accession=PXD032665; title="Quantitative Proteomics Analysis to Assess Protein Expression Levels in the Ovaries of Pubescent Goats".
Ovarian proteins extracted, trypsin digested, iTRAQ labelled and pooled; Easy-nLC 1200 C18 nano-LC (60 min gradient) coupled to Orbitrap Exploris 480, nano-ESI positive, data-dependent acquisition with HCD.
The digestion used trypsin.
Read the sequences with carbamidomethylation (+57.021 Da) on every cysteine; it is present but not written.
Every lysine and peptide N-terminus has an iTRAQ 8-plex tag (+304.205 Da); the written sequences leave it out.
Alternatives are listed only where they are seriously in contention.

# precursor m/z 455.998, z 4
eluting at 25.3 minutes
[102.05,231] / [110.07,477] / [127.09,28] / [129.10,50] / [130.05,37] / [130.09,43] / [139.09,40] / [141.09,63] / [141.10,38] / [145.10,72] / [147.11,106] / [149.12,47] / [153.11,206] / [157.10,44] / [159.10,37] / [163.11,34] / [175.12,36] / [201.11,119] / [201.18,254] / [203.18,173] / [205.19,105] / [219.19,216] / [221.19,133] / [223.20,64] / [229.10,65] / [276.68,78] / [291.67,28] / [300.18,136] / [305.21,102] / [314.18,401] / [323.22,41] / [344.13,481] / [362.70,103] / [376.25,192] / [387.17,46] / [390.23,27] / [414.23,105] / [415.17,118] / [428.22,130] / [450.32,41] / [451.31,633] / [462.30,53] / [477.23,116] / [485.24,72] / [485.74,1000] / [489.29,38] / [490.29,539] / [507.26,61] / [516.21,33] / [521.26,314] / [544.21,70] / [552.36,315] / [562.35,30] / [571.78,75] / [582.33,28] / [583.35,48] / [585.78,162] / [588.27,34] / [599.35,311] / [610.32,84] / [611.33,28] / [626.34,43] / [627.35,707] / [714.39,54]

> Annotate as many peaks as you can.
y1 451.31
y2 552.36
y2(2+) 276.68
b1 376.25
b2 490.29
b3 627.35
b3(2+) 314.18
b4(2+) 362.70
b5(2+) 428.22
b6(2+) 485.74
b7(2+) 521.26
b8(2+) 585.78
b3-17 610.32
b6-17(2+) 477.23
a2 462.30
a3 599.35
internal PM-28 201.11
internal PM 229.10
internal PMD 344.13
internal PMDAE 544.21
Imm-E 102.05
Imm-H 110.07
intact tag 305.21

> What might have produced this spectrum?
ANHPMDAEVTK (99%)